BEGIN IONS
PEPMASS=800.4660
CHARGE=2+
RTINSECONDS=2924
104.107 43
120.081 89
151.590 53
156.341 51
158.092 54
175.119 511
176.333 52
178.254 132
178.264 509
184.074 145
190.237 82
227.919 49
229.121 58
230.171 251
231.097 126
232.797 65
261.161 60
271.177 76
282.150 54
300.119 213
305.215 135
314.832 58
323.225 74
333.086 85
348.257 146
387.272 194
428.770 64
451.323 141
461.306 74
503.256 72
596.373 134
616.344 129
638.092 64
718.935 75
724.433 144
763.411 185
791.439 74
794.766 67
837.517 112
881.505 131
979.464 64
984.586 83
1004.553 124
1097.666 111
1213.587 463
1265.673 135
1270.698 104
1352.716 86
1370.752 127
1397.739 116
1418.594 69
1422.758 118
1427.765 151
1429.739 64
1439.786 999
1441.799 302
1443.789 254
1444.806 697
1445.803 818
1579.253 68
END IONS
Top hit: YK(tmtpro)QIFLGGVDR
Assignment confidence: high, 99%
Mods: a TMTpro tag on K2; Formula: C68[13C]7H119N17[15N]2O19; Calculated mass: 1598.9105 Da; Bonds covered: 7 of 10; Neutral mass: 1598.917 Da
Assigned peaks:
- 120.08: Imm-F
- 158.09: y1-NH3
- 175.12: y1
- 305.22: intact tag
- 503.26: y5
- 596.37: b2
- 616.34: y6
- 718.94: y10²⁺
- 724.43: b3
- 763.41: y7
- 837.52: b4
- 984.59: b5
- 1004.55: y9
- 1097.67: b6

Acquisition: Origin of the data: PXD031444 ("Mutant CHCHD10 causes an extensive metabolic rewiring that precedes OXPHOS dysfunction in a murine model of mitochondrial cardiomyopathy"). Organism(s): Mus musculus. The study asks how mutant CHCHD10 drives metabolic rewiring and the mitochondrial integrated stress response in the heart before bioenergetic failure. Heart tissue from CHCHD10 knock-in mutant mice and wild-type controls was profiled by proteomics. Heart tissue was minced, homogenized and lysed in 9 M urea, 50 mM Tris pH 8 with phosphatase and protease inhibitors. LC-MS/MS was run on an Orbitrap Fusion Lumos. The peptides result from digestion with trypsin. The spectra come from Orbitrap Fusion Lumos, and fragmentation was by HCD.